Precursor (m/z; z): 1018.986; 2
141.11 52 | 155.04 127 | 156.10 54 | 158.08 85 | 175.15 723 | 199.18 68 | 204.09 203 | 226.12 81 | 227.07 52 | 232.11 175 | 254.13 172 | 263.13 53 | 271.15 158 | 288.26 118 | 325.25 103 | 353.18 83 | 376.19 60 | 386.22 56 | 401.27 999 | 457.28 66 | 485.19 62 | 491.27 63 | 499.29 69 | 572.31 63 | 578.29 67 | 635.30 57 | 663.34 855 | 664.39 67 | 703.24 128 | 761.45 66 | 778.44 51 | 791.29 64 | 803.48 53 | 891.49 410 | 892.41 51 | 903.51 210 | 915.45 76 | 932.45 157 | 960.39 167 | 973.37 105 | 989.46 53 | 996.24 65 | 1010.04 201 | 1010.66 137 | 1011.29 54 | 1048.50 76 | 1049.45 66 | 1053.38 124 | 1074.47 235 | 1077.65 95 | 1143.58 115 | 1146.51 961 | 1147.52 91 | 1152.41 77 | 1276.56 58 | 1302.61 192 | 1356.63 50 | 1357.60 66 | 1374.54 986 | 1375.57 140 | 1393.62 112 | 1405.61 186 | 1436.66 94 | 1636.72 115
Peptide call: C(+57.02)APGVVGPAEADIDFDIIR and a sodium ion in place of a proton (+21.982 Da), position not fixed by the fragments - fairly high
Precursor neutral mass: 2035.957 Da
Peak annotations:
141.11 52 "?" | 155.04 127 "?" | 156.10 54 "?" | 158.08 85 "y1-NH3" | 175.15 723 "y1" | 199.18 68 "?" | 204.09 203 "a2" | 226.12 81 "?" | 227.07 52 "?" | 232.11 175 "b2" | 254.13 172 "?" | 263.13 53 "?" | 271.15 158 "y2-NH3" | 288.26 118 "y2" | 325.25 103 "?" | 353.18 83 "?" | 376.19 60 "?" | 386.22 56 "b4" | 401.27 999 "y3" | 457.28 66 "a5" | 485.19 62 "b5" | 491.27 63 "?" | 499.29 69 "y4-NH3" | 572.31 63 "?" | 578.29 67 "?" | 635.30 57 "?" | 663.34 855 "y5" | 664.39 67 "y5 isotope" | 703.24 128 "?" | 761.45 66 "y6-NH3" | 778.44 51 "y6" | 791.29 64 "b9-H2O" | 803.48 53 "?" | 891.49 410 "y7" | 892.41 51 "y7 isotope" | 903.51 210 "y17++" | 915.45 76 "?" | 932.45 157 "a10" | 960.39 167 "b10" | 973.37 105 "?" | 989.46 53 "y8-NH3" | 996.24 65 "?" | 1010.04 201 "prec-H2O++" | 1010.66 137 "?" | 1011.29 54 "?" | 1048.50 76 "?" | 1049.45 66 "?" | 1053.38 124 "?" | 1074.47 235 "?" | 1077.65 95 "y9" | 1143.58 115 "?" | 1146.51 961 "b12" | 1147.52 91 "b12 isotope" | 1152.41 77 "?" | 1276.56 58 "?" | 1302.61 192 "?" | 1356.63 50 "b14-H2O" | 1357.60 66 "b14-NH3" | 1374.54 986 "b14" | 1375.57 140 "b14 isotope" | 1393.62 112 "?" | 1405.61 186 "?" | 1436.66 94 "y13-NH3" | 1636.72 115 "b16"

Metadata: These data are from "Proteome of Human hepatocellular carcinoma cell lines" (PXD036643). Biological source: Homo sapiens. The sample: run type: fraction series; strain: HCCLM3; material: cultured cells; health: hepatocellular carcinoma; medium: DMEM with 10% fetal bovine serum; extract: whole-cell lysate tryptic peptides, high-pH reversed-phase fractionated; fraction: 3. Protease used: trypsin. Tandem mass spectra were obtained on Q Exactive HF by means of HCD fragmentation. Fragments were measured at unit resolution, so match them within 0.5 m/z.